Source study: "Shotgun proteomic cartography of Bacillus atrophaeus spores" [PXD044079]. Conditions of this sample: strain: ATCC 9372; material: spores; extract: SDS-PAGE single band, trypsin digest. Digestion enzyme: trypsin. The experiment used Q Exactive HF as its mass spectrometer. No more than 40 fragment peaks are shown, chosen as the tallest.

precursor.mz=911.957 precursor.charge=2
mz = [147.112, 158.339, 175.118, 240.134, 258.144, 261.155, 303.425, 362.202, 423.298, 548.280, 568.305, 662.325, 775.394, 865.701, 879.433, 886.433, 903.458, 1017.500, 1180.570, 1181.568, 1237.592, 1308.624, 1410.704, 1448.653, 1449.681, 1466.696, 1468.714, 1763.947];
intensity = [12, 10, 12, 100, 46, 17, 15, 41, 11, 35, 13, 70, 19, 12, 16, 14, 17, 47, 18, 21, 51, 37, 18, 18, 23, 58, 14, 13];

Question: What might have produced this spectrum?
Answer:
1. GSIVGTAGYNQINWTNK 99%

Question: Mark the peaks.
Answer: y1 147.112 | b3-H2O 240.134 | b3 258.144 | y2 261.155 | y3 362.202 | y4 548.280 | b7-H2O 568.305 | y5 662.325 | y7-NH3 886.433 | y7 903.458 | y8 1017.500 | y9 1180.570 | y9 M+1 1181.568 | y10 1237.592 | y11 1308.624 | y13-NH3 1449.681 | y13 1466.696

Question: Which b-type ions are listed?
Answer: b3.

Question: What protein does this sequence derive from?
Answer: Ribosomal-protein-serine N-acetyltransferase (BATR1942_00425, A0ABM5LT43), residues 75 to 91.